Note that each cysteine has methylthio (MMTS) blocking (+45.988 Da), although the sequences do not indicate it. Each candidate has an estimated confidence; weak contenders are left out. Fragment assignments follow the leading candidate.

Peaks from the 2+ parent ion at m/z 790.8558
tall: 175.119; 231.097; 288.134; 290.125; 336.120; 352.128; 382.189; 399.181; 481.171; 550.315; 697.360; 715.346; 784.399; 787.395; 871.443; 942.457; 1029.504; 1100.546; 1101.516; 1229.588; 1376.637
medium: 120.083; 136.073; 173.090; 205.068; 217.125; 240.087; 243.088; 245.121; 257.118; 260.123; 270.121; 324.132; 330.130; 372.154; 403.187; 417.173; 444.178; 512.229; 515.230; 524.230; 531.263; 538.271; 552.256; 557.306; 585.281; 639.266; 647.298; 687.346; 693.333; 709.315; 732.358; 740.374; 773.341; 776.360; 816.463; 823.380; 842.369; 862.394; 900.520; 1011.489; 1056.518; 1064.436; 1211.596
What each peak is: immonium F at 120.083; y1 at 175.119; b2 at 205.068; b3-CH4SO at 288.134; a3 at 324.132; b3 at 352.128; b4 at 481.171; y5 at 697.360; y6 at 784.399; y7 at 871.443; y8 at 942.457; y9-H2O at 1011.489; y9 at 1029.504; y10 at 1100.546; y11 at 1229.588; y12 at 1376.637
Likeliest peptide: M[Oxidation]GFEASASSFFLDR (0.99)
Mods: oxidation on M1
Precursor error: -0.4 ppm
Share of listed intensity explained: 49%
Cleavages seen: 9 of 13
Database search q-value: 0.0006
Organism: Saccharomyces cerevisiae
Observed mass: 1579.697 Da

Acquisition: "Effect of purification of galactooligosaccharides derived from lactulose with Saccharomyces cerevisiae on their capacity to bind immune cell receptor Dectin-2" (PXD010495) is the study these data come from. Organism(s): Saccharomyces cerevisiae. Cleavage enzyme: trypsin. Spectrometer: TripleTOF 5600.